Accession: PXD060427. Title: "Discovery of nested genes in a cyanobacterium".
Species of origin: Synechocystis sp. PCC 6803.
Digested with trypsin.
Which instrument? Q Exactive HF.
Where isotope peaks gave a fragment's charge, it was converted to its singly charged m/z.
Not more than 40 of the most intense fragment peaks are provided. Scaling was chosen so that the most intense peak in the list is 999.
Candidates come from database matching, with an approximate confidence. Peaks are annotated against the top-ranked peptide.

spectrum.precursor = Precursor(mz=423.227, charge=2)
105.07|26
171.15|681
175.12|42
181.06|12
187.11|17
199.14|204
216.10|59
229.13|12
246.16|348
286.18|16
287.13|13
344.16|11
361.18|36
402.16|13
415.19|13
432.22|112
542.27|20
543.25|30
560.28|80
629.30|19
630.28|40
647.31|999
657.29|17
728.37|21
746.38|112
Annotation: 175.12 (y1 +R); 246.16 (y2 +A); 361.18 (y3 +D); 432.22 (y4 +A); 560.28 (y5 +Q); 647.31 (y6 +S); 746.38 (y7 +V); 199.14 (b2 +VV); 286.18 (b3 +S); 229.13 (y2-NH3); 344.16 (y3-NH3); 415.19 (y4-NH3); 542.27 (y5-H2O); 543.25 (y5-NH3); 629.30 (y6-H2O); 630.28 (y6-NH3); 728.37 (y7-H2O); 171.15 (a2); 187.11 (internal VS); 216.10 (internal SQ); 287.13 (internal SQA); 402.16 (internal SQAD)
ID: VVSQADAR
Match probability: 0.99
Alternative assignments: nothing close
Modifications: none
Elemental formula: C34H60N12O13
Matched intensity: 98%
Bond coverage: 7 of 7
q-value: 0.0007
Observed mass: 844.439 Da